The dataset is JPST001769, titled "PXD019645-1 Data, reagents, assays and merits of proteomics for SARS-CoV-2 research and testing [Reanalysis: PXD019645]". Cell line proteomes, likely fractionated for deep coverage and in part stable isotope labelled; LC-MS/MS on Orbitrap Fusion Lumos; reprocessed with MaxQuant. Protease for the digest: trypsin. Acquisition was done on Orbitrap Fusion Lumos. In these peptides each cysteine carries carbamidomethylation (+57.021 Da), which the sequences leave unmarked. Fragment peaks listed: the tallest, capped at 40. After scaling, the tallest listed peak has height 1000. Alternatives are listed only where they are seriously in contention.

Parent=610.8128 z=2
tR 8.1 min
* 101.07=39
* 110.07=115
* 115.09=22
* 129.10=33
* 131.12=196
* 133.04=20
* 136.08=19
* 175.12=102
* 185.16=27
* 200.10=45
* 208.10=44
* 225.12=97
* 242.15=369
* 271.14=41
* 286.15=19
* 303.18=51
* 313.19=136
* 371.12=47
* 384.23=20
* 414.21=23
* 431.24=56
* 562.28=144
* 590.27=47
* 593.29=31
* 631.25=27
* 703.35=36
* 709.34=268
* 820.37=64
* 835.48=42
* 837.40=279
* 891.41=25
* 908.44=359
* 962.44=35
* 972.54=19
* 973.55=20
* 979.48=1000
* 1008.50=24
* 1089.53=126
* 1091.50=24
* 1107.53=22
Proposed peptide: LQAAQFMQQR
Reliability: 0.99
Calculated monoisotopic mass: 1219.6132 Da | Mass error: -1.7 ppm | Explained intensity: 78% | Backbone bonds with an ion: 9 of 9 | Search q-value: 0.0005 | Observed mass: 1219.611 Da
Marked peaks:
y1 +R: 175.12
y2 +Q: 303.18
y3 +Q: 431.24
y4 +M: 562.28
y5 +F: 709.34
y6 +Q: 837.40
y7 +A: 908.44
y8 +A: 979.48
y9 +Q: 1107.53
b2 +LQ: 242.15
b3 +A: 313.19
b4 +A: 384.23
y2-NH3: 286.15
y3-NH3: 414.21
y6-NH3: 820.37
y7-NH3: 891.41
y8-NH3: 962.44
b2-NH3: 225.12
internal QA: 200.10
internal QAA: 271.14
Q immonium: 101.07